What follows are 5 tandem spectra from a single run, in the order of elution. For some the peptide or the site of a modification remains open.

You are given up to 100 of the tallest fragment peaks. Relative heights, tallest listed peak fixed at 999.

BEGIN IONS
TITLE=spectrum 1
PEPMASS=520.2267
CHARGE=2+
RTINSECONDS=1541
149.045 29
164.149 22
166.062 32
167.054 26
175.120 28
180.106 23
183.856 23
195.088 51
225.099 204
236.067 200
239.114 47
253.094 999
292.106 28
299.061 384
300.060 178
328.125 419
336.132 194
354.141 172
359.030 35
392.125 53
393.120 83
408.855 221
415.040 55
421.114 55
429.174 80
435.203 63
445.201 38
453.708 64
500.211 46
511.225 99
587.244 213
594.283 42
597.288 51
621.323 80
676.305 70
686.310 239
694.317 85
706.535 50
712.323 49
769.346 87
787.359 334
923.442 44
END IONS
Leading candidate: DHTVSATHGD (very high, 99%)
Peak identities:
ion	m/z
int(HG)	195.09
a2	225.10
int(HT)	239.11
b2	253.09
y3	328.13
b3-H2O	336.13
b3	354.14
y4	429.17
b4-H2O	435.20
b9++	453.71
y5	500.21
prec-H2O++	511.23
y6	587.24
y7	686.31
b7-H2O	694.32
b7	712.32
y8-H2O	769.35
y8	787.36

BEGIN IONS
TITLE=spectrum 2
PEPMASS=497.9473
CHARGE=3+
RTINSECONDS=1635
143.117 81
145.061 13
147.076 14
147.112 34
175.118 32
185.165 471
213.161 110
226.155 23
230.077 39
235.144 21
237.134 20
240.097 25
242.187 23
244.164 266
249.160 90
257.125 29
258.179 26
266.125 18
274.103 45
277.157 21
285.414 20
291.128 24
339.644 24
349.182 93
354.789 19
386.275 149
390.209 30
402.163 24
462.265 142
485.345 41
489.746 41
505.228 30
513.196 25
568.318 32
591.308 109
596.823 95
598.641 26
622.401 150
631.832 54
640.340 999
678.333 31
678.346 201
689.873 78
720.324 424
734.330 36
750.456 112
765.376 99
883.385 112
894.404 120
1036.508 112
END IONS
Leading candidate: LVSGEQQQHVK[Methyl]PK (high, 90%)
Peak identities:
ion	m/z
int(SG)	145.06
y1	147.11
a2	185.17
b2	213.16
y2-H2O	226.16
int(HV)	237.13
int(VK[Methyl])	242.19
y2	244.16
int(QQ)	257.13
int(QH)	266.13
int(SGE)	274.10
y3	386.28
int(SGEQ)	402.16
y4	485.35
y9++	568.32
y10++	596.82
y5	622.40
y11-NH3++	631.83
y11++	640.34
y12++	689.87
y6	750.46

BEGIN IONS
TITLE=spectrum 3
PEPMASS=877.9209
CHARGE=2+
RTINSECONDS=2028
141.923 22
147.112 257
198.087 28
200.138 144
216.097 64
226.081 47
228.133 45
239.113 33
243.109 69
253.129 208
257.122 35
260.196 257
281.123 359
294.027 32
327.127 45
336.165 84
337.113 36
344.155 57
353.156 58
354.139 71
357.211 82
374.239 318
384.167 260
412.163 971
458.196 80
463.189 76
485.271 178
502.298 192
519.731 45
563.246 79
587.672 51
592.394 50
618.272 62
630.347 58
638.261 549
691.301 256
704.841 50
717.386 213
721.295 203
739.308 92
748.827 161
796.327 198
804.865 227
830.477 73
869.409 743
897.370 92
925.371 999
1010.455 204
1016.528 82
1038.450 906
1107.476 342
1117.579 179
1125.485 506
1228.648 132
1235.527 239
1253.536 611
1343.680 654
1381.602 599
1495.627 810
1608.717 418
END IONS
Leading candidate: HE[Methyl]MPETGELSQQNIK (high, 90%)
Peak identities:
ion	m/z
y1	147.11
int(SQ-H2O)	198.09
int(NI-CO)	200.14
int(SQ)	216.10
int(NI)	228.13
int(QN)	243.11
a2	253.13
int(QQ)	257.12
y2	260.20
b2	281.12
int(SQQ)	344.16
y3-NH3	357.21
y3	374.24
a3	384.17
b3	412.16
int(SQQN)	458.20
b8++	463.19
y4-NH3	485.27
y4	502.30
b9++	519.73
b10++	563.25
b11-H2O++	618.27
y5	630.35
b5	638.26
b12++	691.30
y6	717.39
b6-H2O	721.30
b6	739.31
b7	796.33
b14++	804.87
y7	830.48
prec-NH3++	869.41
a8	897.37
b8	925.37
a9	1010.46
y9	1016.53
b9	1038.45
b10-H2O	1107.48
y10	1117.58
b10	1125.49
b11-H2O	1235.53
b11	1253.54
y12	1343.68
b12	1381.60
b13	1495.63
b14	1608.72

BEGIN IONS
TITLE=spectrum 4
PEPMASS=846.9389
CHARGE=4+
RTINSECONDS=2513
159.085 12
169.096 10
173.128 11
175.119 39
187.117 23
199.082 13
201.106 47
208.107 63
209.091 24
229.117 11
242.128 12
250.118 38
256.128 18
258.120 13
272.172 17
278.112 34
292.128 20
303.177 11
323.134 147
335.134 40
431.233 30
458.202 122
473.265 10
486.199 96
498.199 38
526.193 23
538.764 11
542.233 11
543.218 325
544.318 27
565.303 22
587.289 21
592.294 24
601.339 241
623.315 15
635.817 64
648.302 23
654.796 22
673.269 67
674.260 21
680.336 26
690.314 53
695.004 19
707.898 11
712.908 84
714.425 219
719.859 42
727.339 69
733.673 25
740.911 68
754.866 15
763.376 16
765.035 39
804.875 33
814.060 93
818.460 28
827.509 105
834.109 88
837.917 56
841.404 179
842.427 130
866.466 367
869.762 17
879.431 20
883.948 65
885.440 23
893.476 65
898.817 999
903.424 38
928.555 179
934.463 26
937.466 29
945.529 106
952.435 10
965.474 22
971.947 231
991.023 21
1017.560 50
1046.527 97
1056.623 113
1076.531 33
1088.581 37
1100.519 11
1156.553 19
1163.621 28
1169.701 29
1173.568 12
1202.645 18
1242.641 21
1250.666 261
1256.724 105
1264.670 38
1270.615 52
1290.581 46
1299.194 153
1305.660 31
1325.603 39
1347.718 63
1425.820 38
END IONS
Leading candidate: QPNYGMPPPGSQVNR[Methyl]GEHPASLQTLLGIQQR (low, 60%); or QPNYGMPPPGSQVNRGE[Methyl]HPASLQTLLGIQQR (very low, 15%)
The peaks do not settle the modification site.
Peak identities under the best match:
ion	m/z
int(PA)	169.10
y1	175.12
b2-H2O	208.11
b2-NH3	209.09
int(NY-CO)	250.12
int(PAS)	256.13
int(NY)	278.11
y2	303.18
b3-NH3	323.13
int(NYG)	335.13
y3	431.23
b4-NH3	486.20
b5-H2O	542.23
b5-NH3	543.22
y4	544.32
y5	601.34
b6-H2O	673.27
b6-NH3	674.26
y13++	712.91
y6	714.43
y7	827.51
y23+++	834.11
prec-H2O++++	842.43
y24+++	866.47
y25+++	898.82
b17-H2O++	903.42
y8	928.56
b18-H2O++	971.95
y9	1056.62
b22-NH3++	1156.55
y10	1169.70
y23++	1250.67
y11	1256.72
b24-H2O++	1270.62
y24++	1299.19
y25++	1347.72

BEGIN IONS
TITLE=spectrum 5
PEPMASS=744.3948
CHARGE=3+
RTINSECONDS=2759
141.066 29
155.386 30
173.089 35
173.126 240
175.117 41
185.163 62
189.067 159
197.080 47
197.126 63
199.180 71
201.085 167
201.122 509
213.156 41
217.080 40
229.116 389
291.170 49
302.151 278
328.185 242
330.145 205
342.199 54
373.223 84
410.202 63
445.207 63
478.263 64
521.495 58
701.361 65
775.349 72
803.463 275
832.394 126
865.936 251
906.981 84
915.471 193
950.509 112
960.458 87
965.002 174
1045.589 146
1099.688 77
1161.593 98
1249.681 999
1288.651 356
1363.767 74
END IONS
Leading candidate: MGIVVSELLSQLQDWNNRK picked at isotope +1 (high, 90%)
Peak identities:
ion	m/z
b2	189.07
b3	302.15
y11++	701.36
y6	832.39
y14++	865.94
y15++	915.47
y7	960.46
y16++	965.00

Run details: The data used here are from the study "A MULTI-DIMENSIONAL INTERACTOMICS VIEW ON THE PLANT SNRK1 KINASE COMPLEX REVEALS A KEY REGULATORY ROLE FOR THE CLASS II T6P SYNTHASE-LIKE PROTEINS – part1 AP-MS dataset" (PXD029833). The origin of the sample is Arabidopsis thaliana. The study maps the protein interaction landscape of the plant SnRK1 kinase complex in Arabidopsis. This part holds affinity purification–mass spectrometry runs of GSrhino-tagged SnRK1 subunits and interactors, expressed in cell cultures or seedlings, with some experiments using DSP cross-linking or digitonin. Protein cleavage by trypsin.